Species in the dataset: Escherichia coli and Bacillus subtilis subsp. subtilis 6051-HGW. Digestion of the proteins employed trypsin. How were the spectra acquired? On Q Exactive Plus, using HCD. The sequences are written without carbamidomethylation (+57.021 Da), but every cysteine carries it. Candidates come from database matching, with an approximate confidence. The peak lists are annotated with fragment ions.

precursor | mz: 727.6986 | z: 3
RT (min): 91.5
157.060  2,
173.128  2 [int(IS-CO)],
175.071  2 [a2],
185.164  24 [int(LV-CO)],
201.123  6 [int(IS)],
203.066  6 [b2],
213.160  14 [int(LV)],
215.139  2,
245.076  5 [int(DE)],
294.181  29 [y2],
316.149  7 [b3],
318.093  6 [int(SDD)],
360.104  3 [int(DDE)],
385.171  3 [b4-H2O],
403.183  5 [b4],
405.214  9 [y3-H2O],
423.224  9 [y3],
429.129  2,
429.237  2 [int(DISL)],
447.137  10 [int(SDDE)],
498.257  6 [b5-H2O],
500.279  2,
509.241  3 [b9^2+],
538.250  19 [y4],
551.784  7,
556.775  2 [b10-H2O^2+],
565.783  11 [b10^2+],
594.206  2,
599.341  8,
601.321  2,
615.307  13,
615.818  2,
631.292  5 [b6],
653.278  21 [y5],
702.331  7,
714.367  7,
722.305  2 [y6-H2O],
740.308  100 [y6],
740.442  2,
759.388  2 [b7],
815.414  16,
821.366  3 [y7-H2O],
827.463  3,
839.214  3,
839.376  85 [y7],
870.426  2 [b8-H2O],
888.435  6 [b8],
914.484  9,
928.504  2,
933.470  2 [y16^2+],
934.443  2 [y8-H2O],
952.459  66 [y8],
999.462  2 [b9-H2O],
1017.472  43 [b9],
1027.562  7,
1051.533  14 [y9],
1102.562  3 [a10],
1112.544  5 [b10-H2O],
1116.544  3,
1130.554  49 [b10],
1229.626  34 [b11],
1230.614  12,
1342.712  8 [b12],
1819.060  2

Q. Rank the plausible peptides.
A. SDISLDKEELVLVSDDEFK - firm, 99%

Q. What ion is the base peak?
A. m/z 740.308 is y6: the last 6 residues (SDDEFK), charge 1+.

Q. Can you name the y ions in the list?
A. y2, y3, y4, y5, y6, y7, y8, y9 and y16.